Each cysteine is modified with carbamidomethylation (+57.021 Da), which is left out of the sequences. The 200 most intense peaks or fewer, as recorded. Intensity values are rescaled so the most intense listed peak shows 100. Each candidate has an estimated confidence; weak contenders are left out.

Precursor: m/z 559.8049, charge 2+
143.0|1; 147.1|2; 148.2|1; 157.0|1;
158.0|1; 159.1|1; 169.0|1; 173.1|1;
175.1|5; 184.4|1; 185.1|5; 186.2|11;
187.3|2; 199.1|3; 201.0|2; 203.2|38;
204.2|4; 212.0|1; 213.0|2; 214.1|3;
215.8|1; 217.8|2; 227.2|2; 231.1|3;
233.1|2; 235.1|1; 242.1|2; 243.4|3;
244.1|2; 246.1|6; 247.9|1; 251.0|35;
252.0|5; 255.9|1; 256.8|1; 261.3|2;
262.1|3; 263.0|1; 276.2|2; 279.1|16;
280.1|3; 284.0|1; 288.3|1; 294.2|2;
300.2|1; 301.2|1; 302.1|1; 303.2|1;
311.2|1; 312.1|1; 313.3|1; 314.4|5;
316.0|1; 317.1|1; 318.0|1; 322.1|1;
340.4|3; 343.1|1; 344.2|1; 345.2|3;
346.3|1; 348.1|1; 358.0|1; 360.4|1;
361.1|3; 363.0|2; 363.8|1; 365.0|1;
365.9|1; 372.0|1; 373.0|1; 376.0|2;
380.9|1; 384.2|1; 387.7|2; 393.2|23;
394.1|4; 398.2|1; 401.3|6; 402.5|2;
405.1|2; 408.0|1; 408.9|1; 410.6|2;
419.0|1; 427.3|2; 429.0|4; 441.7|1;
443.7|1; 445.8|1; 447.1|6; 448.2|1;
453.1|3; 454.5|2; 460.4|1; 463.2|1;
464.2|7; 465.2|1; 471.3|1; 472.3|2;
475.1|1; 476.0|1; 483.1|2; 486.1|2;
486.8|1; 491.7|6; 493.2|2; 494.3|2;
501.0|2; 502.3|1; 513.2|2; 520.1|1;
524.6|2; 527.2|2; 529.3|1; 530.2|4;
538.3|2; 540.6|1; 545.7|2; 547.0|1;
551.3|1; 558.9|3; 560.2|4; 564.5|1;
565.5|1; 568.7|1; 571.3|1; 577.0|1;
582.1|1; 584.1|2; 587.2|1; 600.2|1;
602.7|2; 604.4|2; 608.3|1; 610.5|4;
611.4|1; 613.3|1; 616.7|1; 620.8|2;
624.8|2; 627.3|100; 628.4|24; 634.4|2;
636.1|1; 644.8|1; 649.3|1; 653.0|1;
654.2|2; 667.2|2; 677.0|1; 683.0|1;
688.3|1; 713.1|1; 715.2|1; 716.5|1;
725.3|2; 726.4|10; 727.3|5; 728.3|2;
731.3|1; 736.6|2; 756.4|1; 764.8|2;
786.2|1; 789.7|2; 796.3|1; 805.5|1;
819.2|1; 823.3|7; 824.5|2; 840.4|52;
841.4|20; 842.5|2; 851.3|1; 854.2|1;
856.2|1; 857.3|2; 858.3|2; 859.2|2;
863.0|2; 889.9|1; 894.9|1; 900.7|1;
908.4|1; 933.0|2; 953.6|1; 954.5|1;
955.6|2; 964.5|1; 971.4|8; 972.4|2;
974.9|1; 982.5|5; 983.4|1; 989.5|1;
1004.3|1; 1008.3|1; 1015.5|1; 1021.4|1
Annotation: 175.1 y1 +R, 401.3 y3 +LI, 530.2 y4 +E, 627.3 y5 +P, 726.4 y6 +V, 840.4 y7 +N, 971.4 y8 +M, 279.1 b2 +FM, 393.2 b3 +N, 376.0 b3-NH3, 251.0 a2, 394.1 b3 M+1, 402.5 y3 M+1, 628.4 y5 M+1, 727.3 y6 M+1, 841.4 y7 M+1, 972.4 y8 M+1
Putative IDs:
* FMNVPELIR, 99%
Modifications: none
Molecular formula: C51H83N13O13S
Share of listed intensity explained: 47%
Cleavages seen: 7 of 8
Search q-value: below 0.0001
From protein: UDP-N-acetylglucosamine 1-carboxyvinyltransferase (murA, D6GR71)
Residues: 343-351
Observed mass: 1117.595 Da
Order not shown by the fragments: none

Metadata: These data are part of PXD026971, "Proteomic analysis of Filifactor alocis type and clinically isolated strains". The sample analysed here came from Filifactor alocis. Sample conditions: material: cells; medium: fastidious anaerobe agar; time: 3 days; extract: tryptic digest (PreOmics iST). Enzyme used for proteolysis: trypsin. The instrument was Orbitrap Fusion, and the fragmentation method was HCD. Fragment m/z values are accurate only to about 0.5.